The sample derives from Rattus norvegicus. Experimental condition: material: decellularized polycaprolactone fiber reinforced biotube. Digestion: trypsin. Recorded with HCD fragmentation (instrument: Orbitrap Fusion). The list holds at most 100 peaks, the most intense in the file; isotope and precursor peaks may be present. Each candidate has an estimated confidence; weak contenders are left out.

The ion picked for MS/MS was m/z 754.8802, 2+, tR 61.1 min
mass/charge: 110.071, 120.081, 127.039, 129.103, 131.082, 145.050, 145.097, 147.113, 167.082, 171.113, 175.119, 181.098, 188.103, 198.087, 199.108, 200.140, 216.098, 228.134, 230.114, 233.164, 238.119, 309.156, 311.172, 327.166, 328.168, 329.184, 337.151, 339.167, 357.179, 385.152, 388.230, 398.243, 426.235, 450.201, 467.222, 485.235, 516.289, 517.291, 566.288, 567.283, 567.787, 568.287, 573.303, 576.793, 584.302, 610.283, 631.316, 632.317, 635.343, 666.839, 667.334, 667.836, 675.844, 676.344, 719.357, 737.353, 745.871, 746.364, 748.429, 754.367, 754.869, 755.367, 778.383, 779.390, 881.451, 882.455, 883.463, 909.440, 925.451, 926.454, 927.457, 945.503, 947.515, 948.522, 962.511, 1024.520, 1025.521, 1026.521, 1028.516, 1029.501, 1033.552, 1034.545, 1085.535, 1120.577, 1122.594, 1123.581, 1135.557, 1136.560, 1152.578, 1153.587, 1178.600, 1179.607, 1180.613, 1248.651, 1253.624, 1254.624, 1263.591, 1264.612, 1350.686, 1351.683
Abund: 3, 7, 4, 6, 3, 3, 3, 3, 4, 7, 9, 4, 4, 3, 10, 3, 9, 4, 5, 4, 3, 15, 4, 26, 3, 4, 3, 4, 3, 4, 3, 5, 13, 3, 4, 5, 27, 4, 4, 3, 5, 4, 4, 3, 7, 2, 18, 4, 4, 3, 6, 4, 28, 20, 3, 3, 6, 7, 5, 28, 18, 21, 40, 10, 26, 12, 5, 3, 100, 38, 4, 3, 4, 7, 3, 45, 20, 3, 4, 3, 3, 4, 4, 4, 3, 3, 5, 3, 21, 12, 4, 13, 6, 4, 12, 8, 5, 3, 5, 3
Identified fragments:
- 175.119: y1
- 388.230: y3
- 516.289: y5
- 631.316: y6
- 778.383: y7
- 925.451: y8
- 1024.520: y9
- 1152.578: y10
- 576.793: y10^2
- 1253.624: y11
- 1350.686: y12
- 675.844: y12^2
- 719.357: y13^2
- 357.179: b4
- 485.235: b5
- 584.302: b6
- 1135.557: y10-17
- 567.787: y10-18^2
- 666.839: y12-18^2
- 667.334: y12-17^2
- 238.119: b3-18
- 339.167: b4-18
- 467.222: b5-18
- 566.288: b6-18
- 131.082: a2
- 228.134: a3
- 329.184: a4
- 745.871: prec-18^2
- 746.364: prec-17^2
- 171.113: int. PT-28
- 181.098: int. PT-18
- 199.108: int. PT
- 230.114: int. TQ
- 309.156: int. PTQ-18
- 327.166: int. PTQ
- 426.235: int. PTQV
- 573.303: int. PTQVF
- 120.081: F immonium
- 328.168: int. PTQ iso1
- 517.291: y5 iso1
- 568.287: y10-18^2 iso1
- 632.317: y6 iso1
- 667.836: y12-17^2 iso1
- 676.344: y12^2 iso1
- 779.390: y7 iso1
- 926.454: y8 iso1
- 927.457: y8 iso2
- 1025.521: y9 iso1
- 1026.521: y9 iso2
- 1136.560: y10-17 iso1
- 1153.587: y10 iso1
- 1254.624: y11 iso1
- 1351.683: y12 iso1
Rank 1: ASPTQVFFDGANVR (99%)
Modifications: none | Formula: C67H101N19O21 | Calculated monoisotopic mass: 1507.7419 Da | Mass error: +2.6 ppm | Intensity explained: 69% | Cleavages seen: 11 of 13 | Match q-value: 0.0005 | Specificity: one end was not made by the enzyme | Residues whose order the peaks leave open: G10-A11, N12-V13